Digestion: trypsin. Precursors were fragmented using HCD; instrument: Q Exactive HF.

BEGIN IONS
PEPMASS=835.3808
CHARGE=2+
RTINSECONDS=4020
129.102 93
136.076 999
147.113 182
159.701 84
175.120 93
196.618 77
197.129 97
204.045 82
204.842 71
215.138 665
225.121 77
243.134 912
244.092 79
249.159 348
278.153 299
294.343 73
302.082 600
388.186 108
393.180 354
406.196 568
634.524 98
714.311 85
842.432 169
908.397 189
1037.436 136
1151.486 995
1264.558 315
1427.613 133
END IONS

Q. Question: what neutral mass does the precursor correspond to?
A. Taking the proton mass 1.00728 off the m/z and then multiplying by 2 gives 1668.747 Da.

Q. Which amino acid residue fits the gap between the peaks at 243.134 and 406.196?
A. The observed gap, 163.062, agrees with the residue mass of tyrosine (Y), 163.063.

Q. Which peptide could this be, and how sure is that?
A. ELYINEC[+57.0215]QNIDMK - very high

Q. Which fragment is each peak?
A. {"136.076": "imm(Y)", "1151.486": "y9", "243.134": "b2", "215.138": "a2", "406.196": "b3", "393.180": "y3", "1264.558": "y10", "278.153": "y2", "908.397": "y7", "147.113": "y1", "1037.436": "y8", "1427.613": "y11", "388.186": "b3-H2O", "129.102": "y1-H2O", "714.311": "y11²⁺", "244.092": "int NE", "225.121": "b2-H2O"}

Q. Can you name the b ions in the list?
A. b2 and b3.

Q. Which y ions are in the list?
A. y1, y2, y3, y7, y8, y9, y10 and y11.